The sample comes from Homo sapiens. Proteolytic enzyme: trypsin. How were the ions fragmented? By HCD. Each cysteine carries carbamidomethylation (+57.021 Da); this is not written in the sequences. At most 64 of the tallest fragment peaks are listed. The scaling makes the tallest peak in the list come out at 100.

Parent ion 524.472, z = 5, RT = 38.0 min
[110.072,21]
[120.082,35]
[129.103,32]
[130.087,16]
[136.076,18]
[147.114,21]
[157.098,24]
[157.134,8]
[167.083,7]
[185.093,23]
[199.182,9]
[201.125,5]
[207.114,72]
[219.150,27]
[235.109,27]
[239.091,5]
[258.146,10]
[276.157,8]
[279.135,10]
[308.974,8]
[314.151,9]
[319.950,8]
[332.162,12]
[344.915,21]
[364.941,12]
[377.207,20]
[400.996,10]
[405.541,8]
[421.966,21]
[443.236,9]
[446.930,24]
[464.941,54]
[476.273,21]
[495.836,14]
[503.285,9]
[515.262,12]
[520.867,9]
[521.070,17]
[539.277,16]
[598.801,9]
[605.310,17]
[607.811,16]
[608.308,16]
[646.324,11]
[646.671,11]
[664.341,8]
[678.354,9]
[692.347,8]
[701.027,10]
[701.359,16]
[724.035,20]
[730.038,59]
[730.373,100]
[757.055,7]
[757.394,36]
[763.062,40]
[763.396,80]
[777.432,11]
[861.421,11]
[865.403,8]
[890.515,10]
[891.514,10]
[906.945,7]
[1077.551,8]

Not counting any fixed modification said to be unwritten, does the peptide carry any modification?
None.

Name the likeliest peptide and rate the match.
PSFVSYVRPEEIHTNEKEVTEK 0.99

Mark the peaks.
110.072: imm. H
120.082: imm. F
129.103: y1-H2O+
130.087: y1-NH3+
136.076: imm. Y
147.114: y1+
157.098: a2+
167.083: b2-H2O+
185.093: b2+
258.146: y2-H2O+
276.157: y2+
314.151: b3-H2O+
332.162: b3+
377.207: y3+
405.541: y10+++
443.236: y11+++
476.273: y4+
520.867: precursor-H2O^5
521.070: precursor-NH3^5
539.277: y9++
598.801: y10-H2O++
607.811: y10++
608.308: y10++ iso1
646.324: b11++
646.671: y16+++
701.027: y17+++
701.359: y17+++ iso1
730.038: y18+++
730.373: y18+++ iso1
763.062: y19+++
763.396: y19+++ iso1
1077.551: y9+

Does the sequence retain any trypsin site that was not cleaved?
1, after K17.

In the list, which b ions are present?
b2, b3 and b11.

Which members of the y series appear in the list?
y1, y2, y3, y4, y9, y10, y11, y16, y17, y18 and y19.

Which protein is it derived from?
Myotubularin-related protein 12 (MTMR12, Q9C0I1), residues 18 to 39.